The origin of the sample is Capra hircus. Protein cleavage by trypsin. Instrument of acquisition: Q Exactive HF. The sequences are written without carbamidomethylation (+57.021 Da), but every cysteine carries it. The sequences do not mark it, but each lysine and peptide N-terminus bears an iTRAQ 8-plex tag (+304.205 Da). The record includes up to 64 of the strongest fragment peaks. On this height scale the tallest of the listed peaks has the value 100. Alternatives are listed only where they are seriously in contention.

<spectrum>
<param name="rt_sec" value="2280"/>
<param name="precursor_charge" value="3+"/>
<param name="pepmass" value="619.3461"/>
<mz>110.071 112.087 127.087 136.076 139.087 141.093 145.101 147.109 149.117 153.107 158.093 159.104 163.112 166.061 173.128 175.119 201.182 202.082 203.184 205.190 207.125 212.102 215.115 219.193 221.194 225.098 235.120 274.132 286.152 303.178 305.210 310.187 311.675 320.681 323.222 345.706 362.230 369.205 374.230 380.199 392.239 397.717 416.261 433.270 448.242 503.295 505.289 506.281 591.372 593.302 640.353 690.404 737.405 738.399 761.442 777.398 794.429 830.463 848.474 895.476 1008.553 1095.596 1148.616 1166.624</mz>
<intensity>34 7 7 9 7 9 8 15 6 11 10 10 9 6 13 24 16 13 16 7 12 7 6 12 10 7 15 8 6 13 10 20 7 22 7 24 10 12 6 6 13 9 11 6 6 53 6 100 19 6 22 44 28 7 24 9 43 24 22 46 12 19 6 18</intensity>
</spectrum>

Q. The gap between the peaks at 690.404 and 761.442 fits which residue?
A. The interval measures 71.038 and matches alanine (A), residue mass 71.037.

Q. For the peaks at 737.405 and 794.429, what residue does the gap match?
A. They sit 57.024 apart, and that matches glycine (G) (residue mass 57.021).

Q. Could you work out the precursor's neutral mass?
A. Taking the proton mass 1.00728 off the m/z and then multiplying by 3 gives 1855.016 Da.

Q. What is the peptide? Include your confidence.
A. SNLAASLTGPHSIAGR (firm)

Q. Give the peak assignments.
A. 175.119 = y1; 303.178 = y3; 416.261 = y4; 503.295 = y5; 640.353 = y6; 320.681 = y6²⁺; 737.405 = y7; 369.205 = y7²⁺; 794.429 = y8; 397.717 = y8²⁺; 895.476 = y9; 448.242 = y9²⁺; 1008.553 = y10; 1095.596 = y11; 1166.624 = y12; 392.239 = b1; 506.281 = b2; 690.404 = b4; 761.442 = b5; 848.474 = b6; 158.093 = y1-NH3; 215.115 = y2-NH3; 286.152 = y3-NH3; 311.675 = y6-H2O²⁺; 777.398 = y8-NH3; 1148.616 = y12-H2O; 830.463 = b6-H2O; 591.372 = a3; 207.125 = PH-CO internal; 225.098 = HS internal; 235.120 = PH internal; 110.071 = immonium H; 112.087 = immonium R-NH3; 305.210 = intact tag

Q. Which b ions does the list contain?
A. b1, b2, b4, b5 and b6.

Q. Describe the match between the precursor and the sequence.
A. The deviation from the calculated m/z of 619.3479 is -2.9 ppm.

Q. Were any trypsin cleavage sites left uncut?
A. There are none.

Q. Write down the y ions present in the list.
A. y1, y3, y4, y5, y6, y7, y8, y9, y10, y11 and y12.